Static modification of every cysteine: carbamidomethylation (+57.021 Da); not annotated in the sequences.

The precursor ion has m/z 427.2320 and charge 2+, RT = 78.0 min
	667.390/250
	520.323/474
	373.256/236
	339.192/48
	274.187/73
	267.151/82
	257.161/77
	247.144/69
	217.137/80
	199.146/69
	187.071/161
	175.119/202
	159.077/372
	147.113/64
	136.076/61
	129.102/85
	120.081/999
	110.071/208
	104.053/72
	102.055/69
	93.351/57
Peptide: DAFFVVR (prob. 99%)
Modifications: none; Elemental formula: C41H60N10O10; Monoisotopic mass: 852.4494 Da; Error: +0.1 ppm; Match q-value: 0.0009; Source protein: Glycoside hydrolase, family 15 (Rmet_0356, Q1LRI4); Protein positions: 293-299; Organism: Cupriavidus metallidurans; Neutral mass: 852.449 Da
Identified fragments:
m/z 120.081: immonium F
m/z 520.323: y4
m/z 159.077: a2
m/z 667.390: y5
m/z 373.256: y3
m/z 175.119: y1
m/z 187.071: b2
m/z 257.161: y2-NH3
m/z 274.187: y2
m/z 199.146: internal VV
m/z 247.144: internal FV

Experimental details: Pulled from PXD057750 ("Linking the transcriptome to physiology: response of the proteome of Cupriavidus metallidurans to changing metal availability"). The analysed material came from Cupriavidus metallidurans CH34. Sample conditions: medium: Tris-buffered mineral salt medium with sodium gluconate. Peptides were produced with trypsin as the protease. MS instrument: Orbitrap Exploris 480 | fragmentation: HCD.